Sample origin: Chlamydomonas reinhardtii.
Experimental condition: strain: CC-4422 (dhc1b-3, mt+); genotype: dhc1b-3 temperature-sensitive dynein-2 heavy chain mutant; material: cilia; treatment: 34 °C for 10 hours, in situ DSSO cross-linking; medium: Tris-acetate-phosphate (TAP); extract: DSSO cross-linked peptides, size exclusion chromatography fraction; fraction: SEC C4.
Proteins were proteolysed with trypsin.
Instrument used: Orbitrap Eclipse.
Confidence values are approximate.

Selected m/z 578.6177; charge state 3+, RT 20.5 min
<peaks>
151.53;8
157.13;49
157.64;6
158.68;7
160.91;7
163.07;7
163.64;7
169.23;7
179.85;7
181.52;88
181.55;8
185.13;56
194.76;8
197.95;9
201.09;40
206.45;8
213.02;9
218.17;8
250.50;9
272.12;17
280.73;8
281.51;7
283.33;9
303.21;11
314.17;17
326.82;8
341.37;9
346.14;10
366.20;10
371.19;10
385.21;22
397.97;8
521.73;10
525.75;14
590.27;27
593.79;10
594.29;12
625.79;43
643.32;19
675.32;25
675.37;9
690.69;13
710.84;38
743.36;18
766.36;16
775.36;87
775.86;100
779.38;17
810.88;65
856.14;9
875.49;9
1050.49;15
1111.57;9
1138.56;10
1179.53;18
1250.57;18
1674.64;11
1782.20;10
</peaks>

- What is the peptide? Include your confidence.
  IAEAVAEDDM(+15.99)EQLKR [very high]

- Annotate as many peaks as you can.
  a2 157.13; b2 185.13; int AE 201.09; int AEA 272.12; y2 303.21; b3 314.17; int EQL 371.19; b4 385.21; y8++ 525.75; y9++ 590.27; y10-CH4SO++ 593.79; y10-CH4SO++ isotope 594.29; y10++ 625.79; y11-CH4SO++ 643.32; y11++ 675.32; y12++ 710.84; y13-CH4SO++ 743.36; y13-H2O++ 766.36; y13++ 775.36; y13++ isotope 775.86; y14++ 810.88; y8 1050.49; y9 1179.53; y10 1250.57

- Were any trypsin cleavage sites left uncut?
  1 missed, following K14.

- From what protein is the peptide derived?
  Ion transport domain-containing protein (CHLRE_09g390578v5, A0A2K3DE40), residues 261 to 275.

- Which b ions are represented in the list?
  b2, b3 and b4.

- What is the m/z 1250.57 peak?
  The ion observed at m/z 1250.57 is y10. It represents the last 10 residues (AEDDMEQLKR), charge 1+.